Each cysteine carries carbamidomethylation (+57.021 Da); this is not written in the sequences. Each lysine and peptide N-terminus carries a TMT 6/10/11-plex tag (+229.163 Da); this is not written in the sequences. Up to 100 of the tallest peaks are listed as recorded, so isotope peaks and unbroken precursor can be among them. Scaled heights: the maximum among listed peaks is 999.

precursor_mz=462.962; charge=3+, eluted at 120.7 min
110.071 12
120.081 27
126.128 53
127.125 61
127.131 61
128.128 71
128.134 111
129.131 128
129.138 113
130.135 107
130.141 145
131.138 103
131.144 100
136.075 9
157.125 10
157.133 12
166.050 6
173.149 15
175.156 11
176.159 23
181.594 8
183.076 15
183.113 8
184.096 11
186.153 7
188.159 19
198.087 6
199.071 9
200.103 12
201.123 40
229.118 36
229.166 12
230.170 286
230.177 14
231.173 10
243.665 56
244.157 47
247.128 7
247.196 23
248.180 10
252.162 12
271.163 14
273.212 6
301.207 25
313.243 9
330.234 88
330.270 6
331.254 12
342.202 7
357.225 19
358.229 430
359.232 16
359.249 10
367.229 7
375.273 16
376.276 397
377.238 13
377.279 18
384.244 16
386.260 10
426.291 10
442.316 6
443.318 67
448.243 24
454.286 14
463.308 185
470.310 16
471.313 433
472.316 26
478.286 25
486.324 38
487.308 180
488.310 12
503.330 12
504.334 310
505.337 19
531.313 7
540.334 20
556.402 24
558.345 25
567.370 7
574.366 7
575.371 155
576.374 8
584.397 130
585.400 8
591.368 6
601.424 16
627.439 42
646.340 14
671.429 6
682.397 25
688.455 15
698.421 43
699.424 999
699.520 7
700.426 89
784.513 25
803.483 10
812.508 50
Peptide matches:
1. QLLDLAQK (99%)
Modified residues: only the fixed ones
Formula: C57[13C]8H113N13[15N]2O17
Monoisotopic mass: 1385.8648 Da
Matched intensity: 85%
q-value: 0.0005
Protein match: Cytochrome b-c1 complex subunit 1, mitochondrial (UQCRC1, A0A4X1T0P2)
Location: 249-256
Taxon: Sus scrofa
Annotated peaks:
y1: 376.276
y2: 504.334
y3: 575.371
y4: 688.455
y5: 803.483
b1: 358.229
b2: 471.313
b3: 584.397
b4: 699.424
b5: 812.508
y1-NH3: 359.249
y2-H2O: 486.324
y2-NH3: 487.308
y2-NH3++: 244.157
y3-NH3: 558.345
y4-NH3: 671.429
b2-NH3: 454.286
b3-NH3: 567.370
b4-NH3: 682.397
a1: 330.234
a2: 443.318
a3: 556.402
a5: 784.513
internal AQ: 200.103
internal LD-CO: 201.123
internal LD: 229.118
internal LLD: 342.202
whole tag: 230.170
tag reporter: 126.128
tag reporter: 127.125
tag reporter: 127.131
tag reporter: 128.128
tag reporter: 128.134
tag reporter: 129.131
tag reporter: 129.138
tag reporter: 130.135
tag reporter: 130.141
tag reporter: 131.138
tag reporter: 131.144
whole tag 13C: 231.173
b1 13C: 359.232
y1 13C: 377.279
b2 13C: 472.316
y2-NH3 13C: 488.310
y2 13C: 505.337
y3 13C: 576.374
b3 13C: 585.400
b4 13C: 700.426

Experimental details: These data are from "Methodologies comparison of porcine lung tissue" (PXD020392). Source organism: Sus scrofa domesticus. The proteins were cleaved with trypsin. Measured on Orbitrap Fusion Lumos (HCD).